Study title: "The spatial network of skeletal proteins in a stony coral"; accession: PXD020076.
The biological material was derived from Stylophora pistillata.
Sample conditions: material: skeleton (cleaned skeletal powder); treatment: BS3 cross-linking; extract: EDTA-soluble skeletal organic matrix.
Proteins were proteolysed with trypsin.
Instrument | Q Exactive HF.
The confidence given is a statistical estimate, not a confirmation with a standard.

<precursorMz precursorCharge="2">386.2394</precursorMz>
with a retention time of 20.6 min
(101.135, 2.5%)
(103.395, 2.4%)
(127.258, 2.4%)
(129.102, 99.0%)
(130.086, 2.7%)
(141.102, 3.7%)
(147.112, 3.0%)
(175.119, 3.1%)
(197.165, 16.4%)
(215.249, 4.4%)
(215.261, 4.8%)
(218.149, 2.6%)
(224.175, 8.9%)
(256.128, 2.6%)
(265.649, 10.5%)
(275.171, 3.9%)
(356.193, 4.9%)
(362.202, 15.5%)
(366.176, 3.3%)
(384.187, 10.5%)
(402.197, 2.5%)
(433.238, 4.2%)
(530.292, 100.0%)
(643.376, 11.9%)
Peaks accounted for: y6 (530.29), y1-H2O (129.10), y4 (362.20), y7 (643.38), int(PASGA) (384.19), y6²⁺ (265.65), b2-H2O (224.18), y5 (433.24), y3 (275.17), y1 (147.11), y1-NH3 (130.09), y2 (218.15), int(PAS) (256.13)
First choice: KLPASGAK (prob. 99%)
Modifications: none
Molecular formula: C34H62N10O10
Mass error: -1.0 ppm
Explained intensity: 85%
Bond coverage: 7 of 7